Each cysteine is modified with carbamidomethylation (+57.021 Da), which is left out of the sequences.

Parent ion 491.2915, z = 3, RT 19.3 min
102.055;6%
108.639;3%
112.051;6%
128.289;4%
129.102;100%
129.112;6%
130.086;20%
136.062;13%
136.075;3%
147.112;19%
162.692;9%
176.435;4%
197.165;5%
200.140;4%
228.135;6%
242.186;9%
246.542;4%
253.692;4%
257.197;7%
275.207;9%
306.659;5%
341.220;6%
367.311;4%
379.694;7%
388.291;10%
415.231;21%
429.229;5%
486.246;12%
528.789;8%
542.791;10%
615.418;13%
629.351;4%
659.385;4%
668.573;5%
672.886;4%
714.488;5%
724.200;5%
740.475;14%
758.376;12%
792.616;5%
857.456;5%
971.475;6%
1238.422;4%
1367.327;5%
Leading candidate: SKREQEVNILKK
Reliability: 99%
Modified residues: none | Elemental formula: C63H114N20O20 | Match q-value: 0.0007 | From protein: Myosin-9 (MYH9, P35579) | Protein positions: 1163-1174 | Species: Homo sapiens | Order not fixed by the main ion series: S1-E6
Interpreted peaks:
102.055;6% (imm(E))
108.639;3% (?)
112.051;6% (?)
128.289;4% (?)
129.102;100% (y1-H2O)
129.112;6% (imm(R))
130.086;20% (y1-NH3)
136.062;13% (?)
136.075;3% (?)
147.112;19% (y1)
162.692;9% (?)
176.435;4% (?)
197.165;5% (?)
200.140;4% (?)
228.135;6% (?)
242.186;9% (?)
246.542;4% (?)
253.692;4% (?)
257.197;7% (y2-H2O)
275.207;9% (y2)
306.659;5% (b5-NH3++)
341.220;6% (int. NIL)
367.311;4% (?)
379.694;7% (b6++)
388.291;10% (y3)
415.231;21% (?)
429.229;5% (b7++)
486.246;12% (b8++)
528.789;8% (?)
542.791;10% (b9++)
615.418;13% (y5)
629.351;4% (?)
659.385;4% (?)
668.573;5% (?)
672.886;4% (?)
714.488;5% (y6)
724.200;5% (?)
740.475;14% (?)
758.376;12% (b6)
792.616;5% (?)
857.456;5% (b7)
971.475;6% (b8)
1238.422;4% (?)
1367.327;5% (?)

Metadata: The biological material was derived from Homo sapiens. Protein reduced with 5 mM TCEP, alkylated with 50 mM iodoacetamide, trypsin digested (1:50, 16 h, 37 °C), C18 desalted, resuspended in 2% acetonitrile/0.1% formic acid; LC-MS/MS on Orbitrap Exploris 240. The peptides come from proteins digested with trypsin. Run on Orbitrap Exploris 240, fragmented with HCD.